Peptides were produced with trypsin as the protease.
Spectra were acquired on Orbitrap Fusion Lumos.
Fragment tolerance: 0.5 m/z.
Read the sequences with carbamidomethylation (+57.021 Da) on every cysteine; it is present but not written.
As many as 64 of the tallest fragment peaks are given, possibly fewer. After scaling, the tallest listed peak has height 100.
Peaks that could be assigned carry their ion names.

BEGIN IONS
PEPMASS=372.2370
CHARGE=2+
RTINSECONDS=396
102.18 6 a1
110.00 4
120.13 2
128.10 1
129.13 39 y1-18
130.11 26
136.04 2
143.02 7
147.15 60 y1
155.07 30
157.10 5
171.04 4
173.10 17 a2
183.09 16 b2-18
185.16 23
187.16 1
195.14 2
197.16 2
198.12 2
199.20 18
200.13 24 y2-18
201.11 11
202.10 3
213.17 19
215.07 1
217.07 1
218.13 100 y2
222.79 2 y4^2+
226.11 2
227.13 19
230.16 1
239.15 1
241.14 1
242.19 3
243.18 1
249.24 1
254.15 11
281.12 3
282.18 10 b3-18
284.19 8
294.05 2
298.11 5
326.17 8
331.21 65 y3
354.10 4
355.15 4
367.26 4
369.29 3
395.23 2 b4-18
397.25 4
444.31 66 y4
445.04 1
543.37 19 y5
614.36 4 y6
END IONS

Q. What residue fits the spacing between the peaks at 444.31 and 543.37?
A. Measured gap 99.06 versus residue mass 99.07: a match to valine (V).

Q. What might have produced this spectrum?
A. EAVLLAK (confidence 99%)

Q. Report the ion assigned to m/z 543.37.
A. m/z 543.37 = y5; the last 5 residues (VLLAK), charge 1+.

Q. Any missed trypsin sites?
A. Missed cleavages: none.

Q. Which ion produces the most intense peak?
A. Peak m/z 218.13 -> y2: the last 2 residues (AK), charge 1+.